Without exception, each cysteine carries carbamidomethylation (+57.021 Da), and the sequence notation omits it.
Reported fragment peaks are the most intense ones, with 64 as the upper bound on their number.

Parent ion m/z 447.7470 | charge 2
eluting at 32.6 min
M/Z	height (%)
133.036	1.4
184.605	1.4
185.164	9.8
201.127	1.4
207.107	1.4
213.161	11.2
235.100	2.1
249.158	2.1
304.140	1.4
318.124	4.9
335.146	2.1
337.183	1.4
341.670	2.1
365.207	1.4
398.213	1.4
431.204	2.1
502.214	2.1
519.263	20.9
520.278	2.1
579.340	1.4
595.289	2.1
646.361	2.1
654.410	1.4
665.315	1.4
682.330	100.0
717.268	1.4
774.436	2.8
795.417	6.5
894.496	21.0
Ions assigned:
| m/z | ion |
|---|---|
| 335.146 | y2 +CR |
| 519.263 | y4 +AL |
| 682.330 | y5 +Y |
| 341.670 | y5^2 |
| 795.417 | y6 +L |
| 398.213 | y6^2 |
| 213.161 | b2 +VL |
| 318.124 | y2-NH3 |
| 431.204 | y3-NH3 |
| 665.315 | y5-NH3 |
| 185.164 | a2 |
Match: VLYALCR
Assignment confidence: very high, 99%
Not ruled out: none in contention
Monoisotopic mass: 893.4793 Da; Bonds covered: 4 of 6; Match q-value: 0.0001; Taxon: Mus musculus; Measured neutral mass: 893.479 Da

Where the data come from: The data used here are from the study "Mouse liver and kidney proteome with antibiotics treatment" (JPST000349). The biological source of the sample is Mus musculus. Digest: trypsin. Spectra from TripleTOF 5600.